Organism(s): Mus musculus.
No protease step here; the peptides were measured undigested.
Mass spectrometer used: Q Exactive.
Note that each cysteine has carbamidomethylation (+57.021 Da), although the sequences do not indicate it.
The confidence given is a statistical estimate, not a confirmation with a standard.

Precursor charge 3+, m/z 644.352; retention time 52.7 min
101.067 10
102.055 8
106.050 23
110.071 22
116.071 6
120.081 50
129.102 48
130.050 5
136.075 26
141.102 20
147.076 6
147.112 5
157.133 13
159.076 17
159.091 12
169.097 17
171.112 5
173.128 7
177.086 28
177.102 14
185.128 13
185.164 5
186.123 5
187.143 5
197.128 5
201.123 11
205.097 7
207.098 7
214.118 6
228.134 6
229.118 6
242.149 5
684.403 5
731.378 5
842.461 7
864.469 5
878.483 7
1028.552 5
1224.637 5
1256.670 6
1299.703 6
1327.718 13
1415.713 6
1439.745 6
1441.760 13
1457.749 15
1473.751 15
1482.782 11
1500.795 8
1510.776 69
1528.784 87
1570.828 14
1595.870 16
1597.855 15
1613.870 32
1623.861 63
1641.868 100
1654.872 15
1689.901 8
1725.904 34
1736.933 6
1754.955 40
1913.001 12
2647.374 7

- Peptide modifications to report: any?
  No.

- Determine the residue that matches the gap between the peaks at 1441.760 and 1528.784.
  Subtraction gives 87.024, which matches the residue mass of serine (S) (87.032).

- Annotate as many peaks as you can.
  [(102.06, "imm(E)"), (106.05, "y1"), (136.08, "imm(Y)"), (141.10, "a2"), (157.13, "int LA-CO"), (159.08, "y2-H2O"), (159.09, "imm(W)"), (169.10, "b2"), (171.11, "int IG"), (173.13, "int SI-CO"), (177.09, "y2"), (185.13, "int LA"), (201.12, "int SI"), (228.13, "int IGG"), (842.46, "b7"), (1028.55, "b9"), (1327.72, "b11"), (1441.76, "b13"), (1500.80, "a14"), (1510.78, "b14-H2O"), (1528.78, "b14"), (1613.87, "a15"), (1623.86, "b15-H2O"), (1641.87, "b15"), (1736.93, "b16-H2O"), (1754.96, "b16")]

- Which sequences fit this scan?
  APPERKYSVWIGGSILAS (confident)

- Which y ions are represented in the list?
  y1 and y2.